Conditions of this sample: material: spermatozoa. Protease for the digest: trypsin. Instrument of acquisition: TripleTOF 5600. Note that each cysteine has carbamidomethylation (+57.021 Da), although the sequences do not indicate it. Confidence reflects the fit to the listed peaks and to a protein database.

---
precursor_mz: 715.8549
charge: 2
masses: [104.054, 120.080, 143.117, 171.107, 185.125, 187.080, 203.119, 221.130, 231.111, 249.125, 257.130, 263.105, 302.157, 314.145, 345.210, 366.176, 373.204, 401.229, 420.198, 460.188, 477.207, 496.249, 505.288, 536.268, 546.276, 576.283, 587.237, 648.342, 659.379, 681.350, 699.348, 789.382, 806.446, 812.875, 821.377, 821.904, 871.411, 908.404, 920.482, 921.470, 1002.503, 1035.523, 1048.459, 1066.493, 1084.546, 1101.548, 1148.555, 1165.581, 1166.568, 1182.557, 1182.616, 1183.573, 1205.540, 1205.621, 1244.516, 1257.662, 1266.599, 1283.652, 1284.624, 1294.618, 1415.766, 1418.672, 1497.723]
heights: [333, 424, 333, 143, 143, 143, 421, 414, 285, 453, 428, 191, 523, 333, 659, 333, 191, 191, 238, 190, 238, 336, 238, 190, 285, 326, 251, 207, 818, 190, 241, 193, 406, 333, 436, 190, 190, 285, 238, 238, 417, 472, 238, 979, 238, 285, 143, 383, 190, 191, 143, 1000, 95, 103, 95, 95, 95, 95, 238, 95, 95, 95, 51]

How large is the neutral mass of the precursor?
Applying (m/z − 1.00728) × 2 yields 1429.695 Da.

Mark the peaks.
mz,ion
1183.573,b10
659.379,y6
345.210,y3
1035.523,y9
249.125,b2
120.080,imm(F)
221.130,a2
806.446,y7
1165.581,y10-NH3
231.111,b2-H2O
920.482,y8
1182.557,y10
1266.599,b11-H2O
1283.652,y11

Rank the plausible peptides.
{"FTFDNFLSNPTK": "90%"}

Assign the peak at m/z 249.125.
The ion b2 gives the peak at m/z 249.125; it corresponds to the first 2 residues (FT), charge 1+.

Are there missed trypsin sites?
The peptide contains none.

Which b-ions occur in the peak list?
b2 and b10.

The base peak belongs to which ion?
m/z 1183.573 represents b10, namely the first 10 residues (FTFDNFLSNP), charge 1+.